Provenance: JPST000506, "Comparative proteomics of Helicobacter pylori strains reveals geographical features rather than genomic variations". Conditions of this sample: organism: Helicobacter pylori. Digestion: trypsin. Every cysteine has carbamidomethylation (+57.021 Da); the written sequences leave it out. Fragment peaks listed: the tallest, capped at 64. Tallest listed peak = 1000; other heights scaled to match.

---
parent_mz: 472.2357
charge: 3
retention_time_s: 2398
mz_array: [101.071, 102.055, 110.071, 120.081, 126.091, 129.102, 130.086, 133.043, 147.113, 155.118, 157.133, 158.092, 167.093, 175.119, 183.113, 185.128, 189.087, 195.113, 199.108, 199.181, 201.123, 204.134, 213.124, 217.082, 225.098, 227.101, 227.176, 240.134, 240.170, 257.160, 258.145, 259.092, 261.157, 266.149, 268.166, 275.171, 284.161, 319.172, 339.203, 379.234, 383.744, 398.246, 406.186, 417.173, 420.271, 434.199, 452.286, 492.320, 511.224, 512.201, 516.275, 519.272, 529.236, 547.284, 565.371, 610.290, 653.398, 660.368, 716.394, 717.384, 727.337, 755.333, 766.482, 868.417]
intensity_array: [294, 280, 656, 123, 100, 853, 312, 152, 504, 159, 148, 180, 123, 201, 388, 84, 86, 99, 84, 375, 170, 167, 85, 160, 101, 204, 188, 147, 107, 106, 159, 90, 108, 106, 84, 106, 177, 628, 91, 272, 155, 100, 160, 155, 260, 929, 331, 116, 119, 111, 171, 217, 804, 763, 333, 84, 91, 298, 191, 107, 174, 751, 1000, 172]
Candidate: ERENPEILN(deam)GSR
Chance of being right: 99%
Explained intensity: 34%
Bond coverage: 6 of 11
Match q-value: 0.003
Source protein: Signal recognition particle protein (ffh, Q9ZK62)
Residues: 380-391
Observed mass: 1413.685 Da
Order not shown by the fragments: E1-N4, P5-E6, G10-S11
Fragment matches:
a1+: 102.055
y1-NH3+: 158.092
y1+: 175.119
y3+: 319.172
y4-NH3+: 417.173
y4+: 434.199
b4-H2O+: 511.224
b4+: 529.236
y5+: 547.284
y6+: 660.368
a6+: 727.337
b6+: 755.333
b7+: 868.417